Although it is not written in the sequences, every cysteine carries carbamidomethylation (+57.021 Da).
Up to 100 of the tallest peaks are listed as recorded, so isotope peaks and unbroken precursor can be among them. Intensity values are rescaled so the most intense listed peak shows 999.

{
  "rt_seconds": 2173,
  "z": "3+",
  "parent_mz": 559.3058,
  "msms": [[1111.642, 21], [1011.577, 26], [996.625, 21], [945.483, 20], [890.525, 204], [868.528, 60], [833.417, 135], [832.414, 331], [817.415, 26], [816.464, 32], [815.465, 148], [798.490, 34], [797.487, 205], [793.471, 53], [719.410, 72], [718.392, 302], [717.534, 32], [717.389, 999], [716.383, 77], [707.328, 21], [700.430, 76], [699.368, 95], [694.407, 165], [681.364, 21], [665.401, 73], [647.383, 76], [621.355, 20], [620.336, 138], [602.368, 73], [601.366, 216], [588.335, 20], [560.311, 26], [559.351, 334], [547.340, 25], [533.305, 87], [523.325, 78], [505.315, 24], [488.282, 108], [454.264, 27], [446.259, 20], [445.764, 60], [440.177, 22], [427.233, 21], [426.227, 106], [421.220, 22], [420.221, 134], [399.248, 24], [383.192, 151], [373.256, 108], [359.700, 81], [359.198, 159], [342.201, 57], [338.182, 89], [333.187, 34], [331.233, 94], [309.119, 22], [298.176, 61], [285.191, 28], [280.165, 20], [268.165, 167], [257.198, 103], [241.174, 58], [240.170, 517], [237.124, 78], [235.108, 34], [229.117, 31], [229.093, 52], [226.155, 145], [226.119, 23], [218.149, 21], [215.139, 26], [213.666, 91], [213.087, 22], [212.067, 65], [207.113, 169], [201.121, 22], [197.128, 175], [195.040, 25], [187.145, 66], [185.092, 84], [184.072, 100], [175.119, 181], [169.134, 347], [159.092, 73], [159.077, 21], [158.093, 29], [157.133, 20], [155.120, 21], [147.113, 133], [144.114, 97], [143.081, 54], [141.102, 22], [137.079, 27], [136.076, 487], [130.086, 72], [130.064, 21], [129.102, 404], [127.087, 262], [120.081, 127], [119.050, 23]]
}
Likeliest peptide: YADSKDKAPVIDVVR - high
Mods: none | Molecular formula: C74H122N20O24 | Calculated monoisotopic mass: 1674.8941 Da | Share of listed intensity explained: 18% | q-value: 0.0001 | Protein's organism: Dreissena polymorpha | Residues whose order the peaks leave open: Y1-A2, D3-K5
Annotation: y1 +R at 175.119, y3 +VV at 373.256, y4 +D at 488.282, y5 +I at 601.366, y6 +V at 700.430, y7 +P at 797.487, y7²⁺ at 399.248, y8 +A at 868.528, y9 +K at 996.625, y10 +D at 1111.642, b2 +YA at 235.108, y1-NH3 at 158.093, a2 at 207.113, imm. Y at 136.076, imm. Y+i at 137.079, y5+i at 602.368, y7+i at 798.490

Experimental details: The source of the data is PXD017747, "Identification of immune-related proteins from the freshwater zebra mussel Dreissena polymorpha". Sampled organism(s): Dreissena polymorpha. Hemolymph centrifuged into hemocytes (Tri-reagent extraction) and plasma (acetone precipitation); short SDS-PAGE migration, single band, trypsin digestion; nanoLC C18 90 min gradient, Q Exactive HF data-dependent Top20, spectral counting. The proteins had been digested by trypsin. Note that the instrument was Q Exactive HF.